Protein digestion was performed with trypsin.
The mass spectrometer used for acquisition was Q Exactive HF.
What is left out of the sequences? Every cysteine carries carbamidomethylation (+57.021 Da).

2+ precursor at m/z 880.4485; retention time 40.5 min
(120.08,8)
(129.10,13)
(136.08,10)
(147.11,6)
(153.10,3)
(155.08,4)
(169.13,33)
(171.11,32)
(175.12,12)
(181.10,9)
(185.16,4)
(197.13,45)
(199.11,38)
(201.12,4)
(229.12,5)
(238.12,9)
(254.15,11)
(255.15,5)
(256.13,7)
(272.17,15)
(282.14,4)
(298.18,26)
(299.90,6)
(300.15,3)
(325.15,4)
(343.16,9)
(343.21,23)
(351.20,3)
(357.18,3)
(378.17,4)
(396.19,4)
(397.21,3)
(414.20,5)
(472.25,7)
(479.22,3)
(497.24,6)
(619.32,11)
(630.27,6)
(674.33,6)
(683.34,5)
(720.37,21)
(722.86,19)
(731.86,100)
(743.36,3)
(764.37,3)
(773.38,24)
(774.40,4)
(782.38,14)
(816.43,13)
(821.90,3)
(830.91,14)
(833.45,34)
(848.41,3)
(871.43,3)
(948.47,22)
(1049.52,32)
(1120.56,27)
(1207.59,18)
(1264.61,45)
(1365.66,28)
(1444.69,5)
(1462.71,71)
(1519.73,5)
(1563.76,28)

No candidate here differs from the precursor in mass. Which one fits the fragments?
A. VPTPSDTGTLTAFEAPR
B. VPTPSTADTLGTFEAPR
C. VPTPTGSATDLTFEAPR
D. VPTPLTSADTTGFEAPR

VPTPTGSATDLTFEAPR, option C. b and y ions matched to peaks: 14 for A, 15 for B, 21 for C and 15 for D.

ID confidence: near certain
Assignments: F immonium (120.08); a2 (169.13); PT-CO internal (171.11); y1 (175.12); PT-H2O internal (181.10); b2 (197.13); PT internal (199.11); DL-CO internal (201.12); DL internal (229.12); PTG-H2O internal (238.12); y2-NH3 (255.15); PTG internal (256.13); y2 (272.17); TPT-H2O internal (282.14); b3 (298.18); TPT internal (300.15); PTGS internal (343.16); y3 (343.21); TPTG internal (357.18); PTPT internal (397.21); PTGSA internal (414.20); y4 (472.25); y5 (619.32); y13-H2O²⁺ (674.33); y13²⁺ (683.34); y6 (720.37); y14-H2O²⁺ (722.86); y14²⁺ (731.86); y15-H2O²⁺ (773.38); y15²⁺ (782.38); y16-H2O²⁺ (821.90); y16²⁺ (830.91); y7 (833.45); parent-H2O²⁺ (871.43); y8 (948.47); y9 (1049.52); y10 (1120.56); y11 (1207.59); y12 (1264.61); y13 (1365.66); y14 (1462.71); y15 (1563.76)